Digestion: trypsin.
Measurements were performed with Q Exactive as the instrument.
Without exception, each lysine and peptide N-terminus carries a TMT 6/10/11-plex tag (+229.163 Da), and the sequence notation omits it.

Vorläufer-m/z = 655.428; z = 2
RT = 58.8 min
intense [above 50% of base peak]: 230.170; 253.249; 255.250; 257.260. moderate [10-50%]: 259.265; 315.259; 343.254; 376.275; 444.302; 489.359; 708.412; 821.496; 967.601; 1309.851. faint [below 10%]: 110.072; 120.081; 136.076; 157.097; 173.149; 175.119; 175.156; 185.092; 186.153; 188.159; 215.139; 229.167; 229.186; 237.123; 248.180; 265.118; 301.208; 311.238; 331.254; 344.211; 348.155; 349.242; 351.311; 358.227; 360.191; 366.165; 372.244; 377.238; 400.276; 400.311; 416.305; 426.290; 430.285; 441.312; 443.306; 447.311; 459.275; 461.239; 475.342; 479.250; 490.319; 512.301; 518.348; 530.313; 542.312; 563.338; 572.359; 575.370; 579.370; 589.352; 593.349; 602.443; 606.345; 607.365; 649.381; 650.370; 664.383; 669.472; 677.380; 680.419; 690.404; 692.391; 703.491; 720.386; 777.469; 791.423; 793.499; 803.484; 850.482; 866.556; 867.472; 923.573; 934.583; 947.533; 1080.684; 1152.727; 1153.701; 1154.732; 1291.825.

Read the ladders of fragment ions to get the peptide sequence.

The precursor appears at m/z 655.428 with charge 2+; its neutral mass is 1308.841 Da.

y-ion series, C-terminus onward, starting at 19.018 (water plus a proton):
y1 376.275: +357.257 = K(+229.16)
y2 489.359: +113.084 = L/I
y3 602.443: +113.084 = L/I
y4 703.491: +101.048 = T
y5 866.556: +163.065 = Y
y6 967.601: +101.045 = T
From the last y ion to the intact peptide (MH+): 342.25 = L/I with the terminal +229.16

Reading from the N-terminal end, the b series starts at a proton (1.007):
b1 343.254: +342.247 = L/I with the terminal +229.16
b2 444.302: +101.048 = T
b3 607.365: +163.063 = Y
b4 708.412: +101.047 = T
b5 821.496: +113.084 = L/I
b6 934.583: +113.087 = L/I
What remains between the final b ion and the whole peptide (MH+, less water)? 357.26 = K(+229.16)

The matched sequence, ITYTLIK, has a theoretical mass of 1308.842 Da. The ladders do not distinguish L from I.

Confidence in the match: near certain
Labelled peaks:
m/z 376.28: y1
m/z 489.36: y2
m/z 602.44: y3
m/z 703.49: y4
m/z 866.56: y5
m/z 967.60: y6
m/z 343.25: b1
m/z 444.30: b2
m/z 607.37: b3
m/z 708.41: b4
m/z 821.50: b5
m/z 934.58: b6
m/z 426.29: b2-H2O
m/z 589.35: b3-H2O
m/z 690.40: b4-H2O
m/z 803.48: b5-H2O
m/z 315.26: a1
m/z 416.31: a2
m/z 579.37: a3
m/z 680.42: a4
m/z 793.50: a5
m/z 1309.85: parent
m/z 348.16: int TYT-H2O
m/z 366.17: int TYT
m/z 479.25: int TYTL
m/z 136.08: Y immonium
m/z 230.17: intact tag